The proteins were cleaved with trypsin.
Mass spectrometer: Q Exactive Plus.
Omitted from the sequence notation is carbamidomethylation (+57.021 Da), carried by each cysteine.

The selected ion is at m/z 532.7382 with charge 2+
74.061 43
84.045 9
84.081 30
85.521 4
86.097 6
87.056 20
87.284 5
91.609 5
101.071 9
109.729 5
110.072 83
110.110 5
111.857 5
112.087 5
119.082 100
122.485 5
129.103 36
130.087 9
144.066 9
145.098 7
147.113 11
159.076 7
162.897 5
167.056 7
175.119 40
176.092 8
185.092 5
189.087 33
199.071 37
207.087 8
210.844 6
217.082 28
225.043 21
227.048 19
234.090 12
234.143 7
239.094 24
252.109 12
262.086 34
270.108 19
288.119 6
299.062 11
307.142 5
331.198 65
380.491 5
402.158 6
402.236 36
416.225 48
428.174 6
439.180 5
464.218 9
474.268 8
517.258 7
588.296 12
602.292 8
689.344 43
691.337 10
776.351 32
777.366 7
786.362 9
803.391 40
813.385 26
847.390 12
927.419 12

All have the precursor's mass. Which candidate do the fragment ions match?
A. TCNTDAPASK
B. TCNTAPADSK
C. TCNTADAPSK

C

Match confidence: 99%
Fragment ions: y3 = 331.20 | y7 = 689.34 | a1 = 74.06 | y8 = 803.39 | y1-H2O = 129.10 | y4 = 402.24 | b2 = 262.09 | K-NH3 immonium = 84.08 | N immonium = 87.06 | TAD-H2O internal = 270.11 | y6 = 588.30 | a2 = 234.09 | y1 = 147.11 | y8-NH3 = 786.36 | y1-NH3 = 130.09 | y2 = 234.14 | y5 = 517.26 | TAD internal = 288.12